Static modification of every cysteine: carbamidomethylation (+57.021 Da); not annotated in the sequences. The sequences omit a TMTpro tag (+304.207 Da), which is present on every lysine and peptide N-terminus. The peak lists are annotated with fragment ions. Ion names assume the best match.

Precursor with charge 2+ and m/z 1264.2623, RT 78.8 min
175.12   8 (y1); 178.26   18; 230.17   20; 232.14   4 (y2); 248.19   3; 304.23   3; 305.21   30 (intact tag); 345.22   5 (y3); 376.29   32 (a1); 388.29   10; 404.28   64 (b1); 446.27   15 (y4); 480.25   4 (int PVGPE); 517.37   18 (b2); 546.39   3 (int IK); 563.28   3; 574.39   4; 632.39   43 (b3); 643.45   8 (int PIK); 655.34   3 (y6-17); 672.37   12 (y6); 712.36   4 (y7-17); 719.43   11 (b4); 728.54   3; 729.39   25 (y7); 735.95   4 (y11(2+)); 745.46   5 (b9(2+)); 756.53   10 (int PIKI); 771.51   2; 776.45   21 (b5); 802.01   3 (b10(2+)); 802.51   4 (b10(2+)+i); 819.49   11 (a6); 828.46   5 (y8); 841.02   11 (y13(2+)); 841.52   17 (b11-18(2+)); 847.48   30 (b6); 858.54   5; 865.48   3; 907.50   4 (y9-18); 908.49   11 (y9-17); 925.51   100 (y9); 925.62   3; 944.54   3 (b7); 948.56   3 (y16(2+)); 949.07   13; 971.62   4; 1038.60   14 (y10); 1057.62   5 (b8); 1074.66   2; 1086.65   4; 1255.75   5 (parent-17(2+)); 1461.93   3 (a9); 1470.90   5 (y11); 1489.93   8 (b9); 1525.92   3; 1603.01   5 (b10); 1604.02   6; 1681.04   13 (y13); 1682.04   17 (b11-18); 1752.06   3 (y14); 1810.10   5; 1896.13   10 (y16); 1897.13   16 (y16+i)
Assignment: VLDSGAPIKIPVGPETLGR
Match probability: 0.99
Formula: C102[13C]14H197N25[15N]4O32
Calculated mass: 2526.5031 Da
Precursor mass error: +2.8 ppm
Intensity explained: 84%
Backbone bonds with an ion: 17 of 18
Protein: ATP synthase F(1) complex catalytic subunit beta, mitochondrial (Atp5f1b, P56480)
Protein positions: 125-143
Precursor neutral mass: 2526.510 Da

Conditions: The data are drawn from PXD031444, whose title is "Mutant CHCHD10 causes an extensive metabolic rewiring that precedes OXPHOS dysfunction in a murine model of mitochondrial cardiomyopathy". This sample is of Mus musculus origin. Sample details: material: heart. The protein sample was treated with trypsin for digestion. Measured on Orbitrap Fusion Lumos (HCD).